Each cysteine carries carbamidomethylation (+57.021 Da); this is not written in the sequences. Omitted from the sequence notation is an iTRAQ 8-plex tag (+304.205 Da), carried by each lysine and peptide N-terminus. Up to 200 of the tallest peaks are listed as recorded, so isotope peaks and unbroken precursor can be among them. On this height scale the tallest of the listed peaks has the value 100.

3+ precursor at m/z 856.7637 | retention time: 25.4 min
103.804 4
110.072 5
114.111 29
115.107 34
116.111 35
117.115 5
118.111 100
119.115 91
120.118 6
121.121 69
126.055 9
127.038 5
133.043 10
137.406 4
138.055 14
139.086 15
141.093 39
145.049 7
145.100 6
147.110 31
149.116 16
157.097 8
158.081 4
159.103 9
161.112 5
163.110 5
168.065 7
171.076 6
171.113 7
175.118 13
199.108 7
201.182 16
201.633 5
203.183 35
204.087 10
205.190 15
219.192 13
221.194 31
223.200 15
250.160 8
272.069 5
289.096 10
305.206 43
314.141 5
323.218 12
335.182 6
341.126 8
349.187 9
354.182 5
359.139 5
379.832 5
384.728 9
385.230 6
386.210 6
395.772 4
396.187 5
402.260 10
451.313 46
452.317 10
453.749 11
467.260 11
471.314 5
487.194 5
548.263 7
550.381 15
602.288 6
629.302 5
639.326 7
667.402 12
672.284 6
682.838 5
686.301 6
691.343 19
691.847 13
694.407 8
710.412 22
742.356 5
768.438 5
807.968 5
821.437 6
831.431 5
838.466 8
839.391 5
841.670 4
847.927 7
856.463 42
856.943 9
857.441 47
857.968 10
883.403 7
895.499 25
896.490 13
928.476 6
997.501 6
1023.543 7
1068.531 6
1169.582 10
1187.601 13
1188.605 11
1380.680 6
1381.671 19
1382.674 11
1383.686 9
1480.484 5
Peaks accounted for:
451.313	y1
550.381	y2
710.412	y3
838.466	y4
1023.543	y6
1381.671	y9
691.343	y9^2
402.260	b1
667.402	b4
928.476	b6
1187.601	b9
821.437	y4-NH3
997.501	b7-H2O
1068.531	b8-H2O
1169.582	b9-H2O
471.314	a2
314.141	int. QGQ
487.194	int. PTCQ
133.043	imm C(cam)
114.111	reporter
115.107	reporter
116.111	reporter
117.115	reporter
118.111	reporter
119.115	reporter
120.118	reporter
121.121	reporter
452.317	y1+i
691.847	y9^2+i
1188.605	b9+i
1382.674	y9+i
1383.686	y9+2i
Proposed sequence: PPPATCSATPTCQGQCVK
How sure: almost certain
Monoisotopic mass: 2567.2756 Da; Error: -2.5 ppm; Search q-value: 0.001; Protein match: Uncharacterized protein (C7M84_006141, A0A3R7PS80); Residues: 357-374; Observed mass: 2567.269 Da; Termini: one end was not made by the enzyme

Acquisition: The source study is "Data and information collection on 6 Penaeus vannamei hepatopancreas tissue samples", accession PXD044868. Sample: Penaeus vannamei. Experimental condition: material: hepatopancreas; treatment: white spot syndrome virus infection; time: 12 h post infection. Protease for the digest: trypsin. Instrument: Q Exactive HF.